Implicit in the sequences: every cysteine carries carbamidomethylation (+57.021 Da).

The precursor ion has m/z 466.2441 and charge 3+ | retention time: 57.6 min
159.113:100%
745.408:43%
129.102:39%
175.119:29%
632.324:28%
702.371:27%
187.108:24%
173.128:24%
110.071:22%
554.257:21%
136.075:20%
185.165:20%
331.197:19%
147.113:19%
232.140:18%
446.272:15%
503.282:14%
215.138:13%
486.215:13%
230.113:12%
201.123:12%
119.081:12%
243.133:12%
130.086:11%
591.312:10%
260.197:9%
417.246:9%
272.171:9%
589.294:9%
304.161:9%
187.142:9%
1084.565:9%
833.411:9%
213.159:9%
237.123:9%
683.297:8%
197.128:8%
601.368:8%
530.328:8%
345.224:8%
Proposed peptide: IAEHLGDSQTLGR
Confidence: fairly confident, 90%
Molecular formula: C58H97N19O21
Monoisotopic mass: 1395.7106 Da
Source protein: 1-phosphatidylinositol 3-phosphate 5-kinase (Pikfyve, Q9Z1T6)
Position in protein: 1137-1149
Neutral mass: 1395.710 Da
Order not fixed by the main ion series: I1-L5, G6-Q9
Labelled peaks:
159.113:100% [?]
745.408:43% [?]
129.102:39% [?]
175.119:29% [y1]
632.324:28% [?]
702.371:27% [?]
187.108:24% [?]
173.128:24% [?]
110.071:22% [H immonium]
554.257:21% [?]
136.075:20% [?]
185.165:20% [?]
331.197:19% [?]
147.113:19% [?]
232.140:18% [y2]
446.272:15% [y4]
503.282:14% [?]
215.138:13% [?]
486.215:13% [?]
230.113:12% [?]
201.123:12% [?]
119.081:12% [?]
243.133:12% [?]
130.086:11% [?]
591.312:10% [?]
260.197:9% [?]
417.246:9% [?]
272.171:9% [?]
589.294:9% [?]
304.161:9% [?]
187.142:9% [?]
1084.565:9% [?]
833.411:9% [y8]
213.159:9% [?]
237.123:9% [?]
683.297:8% [?]
197.128:8% [?]
601.368:8% [?]
530.328:8% [?]
345.224:8% [y3]

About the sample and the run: Sample: Mus musculus. Digestion of the proteins employed trypsin. The fragmentation method was HCD, and the measurements were made on Orbitrap Exploris 480.